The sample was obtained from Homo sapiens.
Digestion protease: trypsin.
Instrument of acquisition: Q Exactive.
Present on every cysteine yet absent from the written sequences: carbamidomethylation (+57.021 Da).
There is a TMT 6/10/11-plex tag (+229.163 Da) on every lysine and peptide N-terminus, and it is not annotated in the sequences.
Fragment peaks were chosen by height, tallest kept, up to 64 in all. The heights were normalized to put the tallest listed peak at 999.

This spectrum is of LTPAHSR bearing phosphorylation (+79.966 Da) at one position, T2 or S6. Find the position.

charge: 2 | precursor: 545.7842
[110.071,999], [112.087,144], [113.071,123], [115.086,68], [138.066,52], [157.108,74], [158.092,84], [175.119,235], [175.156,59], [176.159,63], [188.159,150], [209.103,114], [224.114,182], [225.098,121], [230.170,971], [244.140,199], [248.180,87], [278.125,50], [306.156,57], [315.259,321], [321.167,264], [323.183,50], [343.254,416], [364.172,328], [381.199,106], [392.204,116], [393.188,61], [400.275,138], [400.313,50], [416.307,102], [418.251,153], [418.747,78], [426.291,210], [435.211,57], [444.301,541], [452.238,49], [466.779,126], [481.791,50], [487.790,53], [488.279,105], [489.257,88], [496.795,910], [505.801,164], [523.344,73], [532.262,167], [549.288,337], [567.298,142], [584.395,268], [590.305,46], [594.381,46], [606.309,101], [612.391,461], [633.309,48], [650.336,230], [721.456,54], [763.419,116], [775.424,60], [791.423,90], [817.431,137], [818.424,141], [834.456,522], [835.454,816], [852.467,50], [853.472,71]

The modification sits at S6, so the peptide is LTPAHS[+79.9663]R. The evidence from b2 at 444.301 and b4 at 612.391 fits S6 and not T2.

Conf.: very high
Peak annotations: Imm-H 110.07 | Imm-R-NH3 112.09 | y1-H2O 157.11 | y1-NH3 158.09 | y1 175.12 | AH internal 209.10 | intact tag 230.17 | y2-H3PO4 244.14 | PAH internal 306.16 | a1 315.26 | b1 343.25 | y3-H3PO4 381.20 | a2 416.31 | b2-H2O 426.29 | b2 444.30 | y4-H3PO4 452.24 | prec-H3PO4++ 496.80 | b3-H2O 523.34 | y5-H3PO4 549.29 | a4 584.40 | b4-H2O 594.38 | b4 612.39 | y6-H3PO4 650.34